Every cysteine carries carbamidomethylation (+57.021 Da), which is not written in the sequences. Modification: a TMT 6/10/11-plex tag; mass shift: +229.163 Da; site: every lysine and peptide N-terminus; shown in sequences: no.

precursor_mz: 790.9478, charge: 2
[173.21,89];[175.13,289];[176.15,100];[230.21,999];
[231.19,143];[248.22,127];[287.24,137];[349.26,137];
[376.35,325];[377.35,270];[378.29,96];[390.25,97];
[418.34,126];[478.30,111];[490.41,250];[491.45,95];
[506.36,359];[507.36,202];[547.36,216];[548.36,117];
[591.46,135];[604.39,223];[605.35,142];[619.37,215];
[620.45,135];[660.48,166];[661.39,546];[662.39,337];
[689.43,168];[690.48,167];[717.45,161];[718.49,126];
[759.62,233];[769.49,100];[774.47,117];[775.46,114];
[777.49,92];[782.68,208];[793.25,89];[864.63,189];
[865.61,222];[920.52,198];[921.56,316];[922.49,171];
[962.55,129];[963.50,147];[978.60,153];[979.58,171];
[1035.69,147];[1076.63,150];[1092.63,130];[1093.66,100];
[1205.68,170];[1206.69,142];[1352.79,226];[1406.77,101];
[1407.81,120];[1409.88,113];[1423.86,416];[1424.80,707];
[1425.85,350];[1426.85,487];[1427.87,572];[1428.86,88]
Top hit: GMEGIGFGINK (almost certain)
Modifications: only the fixed ones
Elemental formula: C65[13C]8H119N15[15N]2O19S
Precursor mass error: +0.8 ppm
Bond coverage: 10 of 10
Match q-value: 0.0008
Source protein: Heterogeneous nuclear ribonucleoprotein M (HNRNPM, P52272)
Protein positions: 335-345
Taxon: Homo sapiens
Measured neutral mass: 1579.881 Da
Cleavage: one end was not made by the enzyme
Stretches of unproven order: none
Assigned peaks: 287.24 [b1], 376.35 [y1], 390.25 [a2], 418.34 [b2], 490.41 [y2], 491.45 [y2 13C], 547.36 [b3], 604.39 [b4], 660.48 [y4], 689.43 [a5], 717.45 [b5], 774.47 [b6], 864.63 [y6], 921.56 [b7], 922.49 [b7 13C], 978.60 [b8], 1205.68 [b10], 1206.69 [b10 13C]

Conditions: Species sampled: Homo sapiens. The protease used was trypsin. Spectra were recorded on Orbitrap Fusion using HCD fragmentation. Fragments were measured at unit resolution, so match them within 0.5 m/z.